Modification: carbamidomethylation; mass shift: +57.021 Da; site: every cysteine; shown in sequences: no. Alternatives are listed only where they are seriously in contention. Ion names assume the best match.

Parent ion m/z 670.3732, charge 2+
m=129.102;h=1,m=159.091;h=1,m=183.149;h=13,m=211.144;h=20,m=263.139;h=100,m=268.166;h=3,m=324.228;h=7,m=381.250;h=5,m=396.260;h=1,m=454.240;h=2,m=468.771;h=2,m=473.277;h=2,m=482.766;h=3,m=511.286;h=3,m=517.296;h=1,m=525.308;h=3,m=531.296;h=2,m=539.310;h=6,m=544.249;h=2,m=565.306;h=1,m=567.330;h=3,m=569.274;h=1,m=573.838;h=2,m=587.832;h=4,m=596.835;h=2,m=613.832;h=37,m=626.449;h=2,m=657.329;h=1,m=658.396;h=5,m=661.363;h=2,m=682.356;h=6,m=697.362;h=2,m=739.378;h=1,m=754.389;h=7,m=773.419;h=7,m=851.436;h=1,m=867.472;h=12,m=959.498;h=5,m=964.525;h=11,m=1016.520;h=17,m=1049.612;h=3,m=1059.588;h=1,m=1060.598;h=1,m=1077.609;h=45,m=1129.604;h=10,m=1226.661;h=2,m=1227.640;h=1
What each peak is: 263.139 y2 +PF | 473.277 y4 +PI | 658.396 y6 +GK | 773.419 y7 +D | 959.498 y8 +W | 1016.520 y9 +G | 1129.604 y10 +L | 565.306 y10²⁺ | 1226.661 y11 +P | 613.832 y11²⁺ | 211.144 b2 +LP | 324.228 b3 +L | 381.250 b4 +G | 567.330 b5 +W | 682.356 b6 +D | 739.378 b7 +G | 867.472 b8 +K | 964.525 b9 +P | 482.766 b9²⁺ | 1077.609 b10 +I | 539.310 b10²⁺ | 587.832 b11²⁺ +P | 183.149 a2 | 1049.612 a10 | 661.363 precursor-H2O²⁺ | 268.166 int PLG | 396.260 int GKPI | 569.274 int PLGWD | 159.091 Imm-W
What it could be:
* LPLGWDGKPIPF (confident, 99%)
Molecular formula: C67H98N14O15; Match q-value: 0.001; Protein match: Pre-mRNA-splicing factor sap61 (sap61, O59706); Protein positions: 374-385; Taxon: Schizosaccharomyces pombe; Termini: one end was not made by the enzyme; Residues the ladder does not order: none

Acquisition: The sample was prepared from Schizosaccharomyces pombe. Protease for the digest: trypsin. Fragmentation was carried out by HCD, with LTQ Orbitrap Elite as the instrument.